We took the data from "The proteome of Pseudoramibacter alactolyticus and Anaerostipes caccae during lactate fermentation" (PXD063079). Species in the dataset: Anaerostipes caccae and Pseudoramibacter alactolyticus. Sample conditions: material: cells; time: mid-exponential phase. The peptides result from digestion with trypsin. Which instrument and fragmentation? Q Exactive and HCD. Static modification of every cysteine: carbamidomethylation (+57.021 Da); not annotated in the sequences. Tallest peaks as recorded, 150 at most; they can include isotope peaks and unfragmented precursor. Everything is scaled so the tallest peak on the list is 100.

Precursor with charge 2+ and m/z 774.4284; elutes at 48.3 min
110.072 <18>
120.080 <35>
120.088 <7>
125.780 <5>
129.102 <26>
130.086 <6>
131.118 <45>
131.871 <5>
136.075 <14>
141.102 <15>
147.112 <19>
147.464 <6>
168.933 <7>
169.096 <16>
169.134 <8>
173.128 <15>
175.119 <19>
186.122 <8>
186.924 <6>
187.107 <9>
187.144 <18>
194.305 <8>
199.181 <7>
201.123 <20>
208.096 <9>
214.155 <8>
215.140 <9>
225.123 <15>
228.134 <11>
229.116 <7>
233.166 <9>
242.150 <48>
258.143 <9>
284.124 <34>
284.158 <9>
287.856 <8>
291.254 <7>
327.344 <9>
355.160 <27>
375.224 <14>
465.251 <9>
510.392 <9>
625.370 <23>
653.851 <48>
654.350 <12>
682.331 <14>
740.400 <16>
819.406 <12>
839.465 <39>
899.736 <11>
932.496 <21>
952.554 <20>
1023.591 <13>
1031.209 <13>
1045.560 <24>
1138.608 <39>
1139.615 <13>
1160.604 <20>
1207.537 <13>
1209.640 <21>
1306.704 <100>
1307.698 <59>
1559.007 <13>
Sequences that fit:
1. LQPADAIVDHLLDK [secure, 99%]
PTMs: none
Calculated monoisotopic mass: 1546.8355 Da
Error: +4.4 ppm
Explained intensity: 59%
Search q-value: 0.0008
Protein: phosphoenolpyruvate--glycerone phosphotransferase (dhaK, E6MJW8)
Location: 226-239
Order not shown by the fragments: L1-Q2, H10-L11, L12-D13
What each peak is: 147.112 y1, 375.224 y3, 625.370 y5, 740.400 y6, 839.465 y7, 952.554 y8, 1023.591 y9, 1138.608 y10, 1209.640 y11, 1306.704 y12, 653.851 y12²⁺, 242.150 b2, 129.102 y1-H2O, 130.086 y1-NH3, 225.123 b2-NH3, 214.155 a2, 141.102 internal PA-CO, 169.096 internal PA, 201.123 internal LD-CO, 229.116 internal LD, 284.124 internal PAD, 355.160 internal PADA, 110.072 H immonium, 654.350 y12²⁺+i, 1139.615 y10+i, 1307.698 y12+i